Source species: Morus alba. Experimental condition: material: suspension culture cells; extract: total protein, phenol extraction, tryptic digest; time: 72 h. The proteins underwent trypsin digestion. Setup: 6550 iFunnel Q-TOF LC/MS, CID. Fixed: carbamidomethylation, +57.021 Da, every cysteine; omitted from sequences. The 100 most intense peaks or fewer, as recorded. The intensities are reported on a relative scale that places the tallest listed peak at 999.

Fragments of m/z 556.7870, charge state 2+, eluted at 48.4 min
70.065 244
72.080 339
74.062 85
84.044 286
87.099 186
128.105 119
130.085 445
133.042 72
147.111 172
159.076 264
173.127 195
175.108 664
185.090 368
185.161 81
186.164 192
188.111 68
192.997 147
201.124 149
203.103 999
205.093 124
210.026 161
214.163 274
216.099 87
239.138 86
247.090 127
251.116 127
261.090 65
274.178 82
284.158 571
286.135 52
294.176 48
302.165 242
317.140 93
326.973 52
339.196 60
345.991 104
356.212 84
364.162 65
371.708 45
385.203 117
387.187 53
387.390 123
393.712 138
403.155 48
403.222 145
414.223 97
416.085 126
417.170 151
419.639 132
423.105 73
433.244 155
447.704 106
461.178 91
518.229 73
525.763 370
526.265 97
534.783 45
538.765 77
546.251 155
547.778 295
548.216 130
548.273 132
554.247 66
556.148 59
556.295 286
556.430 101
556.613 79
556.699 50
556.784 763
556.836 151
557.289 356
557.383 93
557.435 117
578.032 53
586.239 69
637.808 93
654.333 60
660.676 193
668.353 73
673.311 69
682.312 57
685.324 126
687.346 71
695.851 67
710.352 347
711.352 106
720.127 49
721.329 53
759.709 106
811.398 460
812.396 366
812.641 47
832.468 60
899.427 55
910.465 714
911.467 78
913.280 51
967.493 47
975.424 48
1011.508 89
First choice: TTVTGVEMFK
Confidence: 99%
Calculated monoisotopic mass: 1111.5583 Da; Mass error: +1.0 ppm; Matched intensity: 54%; Cleavages seen: 6 of 9; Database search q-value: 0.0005; Order not shown by the fragments: G5-M8
Fragment ions: [(147.11, "y1"), (294.18, "y2"), (710.35, "y6"), (811.40, "y7"), (910.47, "y8"), (1011.51, "y9"), (203.10, "b2"), (302.17, "b3"), (403.22, "b4"), (130.09, "y1-17"), (185.09, "b2-18"), (284.16, "b3-18"), (385.20, "b4-18"), (175.11, "a2"), (274.18, "a3"), (547.78, "precursor-18^2"), (556.78, "precursor^2"), (159.08, "internal-TG"), (173.13, "internal-TV-28"), (201.12, "internal-TV"), (261.09, "internal-EM"), (387.19, "internal-TGVE"), (72.08, "immonium V"), (84.04, "immonium E-18"), (557.29, "precursor^2+i"), (711.35, "y6+i"), (812.40, "y7+i"), (911.47, "y8+i")]